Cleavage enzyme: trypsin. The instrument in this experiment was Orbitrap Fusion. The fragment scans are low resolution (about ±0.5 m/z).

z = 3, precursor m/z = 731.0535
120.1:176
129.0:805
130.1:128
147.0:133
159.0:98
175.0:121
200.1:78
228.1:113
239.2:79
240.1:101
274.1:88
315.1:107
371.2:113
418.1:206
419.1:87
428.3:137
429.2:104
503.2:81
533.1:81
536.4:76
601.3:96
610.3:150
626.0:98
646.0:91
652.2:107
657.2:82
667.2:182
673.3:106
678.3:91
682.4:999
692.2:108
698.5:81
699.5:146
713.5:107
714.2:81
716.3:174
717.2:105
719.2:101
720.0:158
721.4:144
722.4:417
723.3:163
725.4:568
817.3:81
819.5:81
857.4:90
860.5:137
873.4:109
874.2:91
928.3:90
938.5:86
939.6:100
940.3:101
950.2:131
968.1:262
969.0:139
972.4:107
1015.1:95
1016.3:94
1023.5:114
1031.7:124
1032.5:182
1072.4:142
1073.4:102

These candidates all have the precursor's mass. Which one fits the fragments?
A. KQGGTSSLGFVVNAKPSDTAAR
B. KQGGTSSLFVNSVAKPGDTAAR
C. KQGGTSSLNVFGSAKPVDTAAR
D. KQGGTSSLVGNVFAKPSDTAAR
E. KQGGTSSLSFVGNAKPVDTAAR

C, KQGGTSSLNVFGSAKPVDTAAR. The counts of b and y ions that match are 14 for A, 17 for B, 23 for C, 16 for D and 18 for E.

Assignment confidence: confident, 99%
Labelled peaks:
175.0 y(1)
418.1 y(4)
533.1 y(5)
857.4 y(8)
928.3 y(9)
1072.4 y(11)
610.3 y(12)++
860.5 y(17)++
939.6 y(19)++
968.1 y(20)++
129.0 b(2)++
371.2 b(4)
873.4 b(9)
972.4 b(10)
682.4 y(21)-H2O+++
239.2 b(2)-H2O
240.1 b(2)-NH3
120.1 immonium F
1073.4 y(11) isotope